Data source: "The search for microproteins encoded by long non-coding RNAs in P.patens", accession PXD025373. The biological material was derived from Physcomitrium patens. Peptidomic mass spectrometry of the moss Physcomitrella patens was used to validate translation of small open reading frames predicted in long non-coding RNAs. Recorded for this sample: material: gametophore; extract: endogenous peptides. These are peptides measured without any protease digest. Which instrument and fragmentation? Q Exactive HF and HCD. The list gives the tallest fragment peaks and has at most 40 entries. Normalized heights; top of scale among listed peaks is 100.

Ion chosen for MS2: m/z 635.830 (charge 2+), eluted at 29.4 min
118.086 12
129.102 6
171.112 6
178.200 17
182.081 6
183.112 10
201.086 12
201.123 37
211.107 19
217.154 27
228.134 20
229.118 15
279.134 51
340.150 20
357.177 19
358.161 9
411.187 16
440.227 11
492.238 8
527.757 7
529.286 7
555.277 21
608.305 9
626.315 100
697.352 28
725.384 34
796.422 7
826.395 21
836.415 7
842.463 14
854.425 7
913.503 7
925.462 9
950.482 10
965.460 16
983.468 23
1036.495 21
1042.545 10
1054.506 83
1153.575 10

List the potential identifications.
  EVEAPKAEEAVV: confident, 99%

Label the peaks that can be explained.
- y1, 118.086
- internal-AV, 171.112
- internal-EA, 201.086
- a2, 201.123
- b2-H2O, 211.107
- y2, 217.154
- b2, 229.118
- b3-H2O, 340.150
- b3, 358.161
- b4-H2O, 411.187
- b9^2+, 492.238
- b10^2+, 527.757
- internal-PKAEE, 555.277
- internal-PKAEEA, 626.315
- b7, 725.384
- b8-H2O, 836.415
- y8, 842.463
- b8, 854.425
- y9, 913.503
- b9-H2O, 965.460
- b9, 983.468
- b10-H2O, 1036.495
- y10, 1042.545
- b10, 1054.506
- b11, 1153.575

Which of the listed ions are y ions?
y1, y2, y8, y9 and y10.

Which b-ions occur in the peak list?
b2, b3, b7, b8, b9, b10 and b11.

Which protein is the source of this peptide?
Uncharacterized protein (PHYPA_025712, A0A2K1IQN4), residues 831 to 842; it is shared, with other genes numbering 6.

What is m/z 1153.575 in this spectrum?
The signal at m/z 1153.575 is annotated b11: the first 11 residues (EVEAPKAEEAV), charge 1+.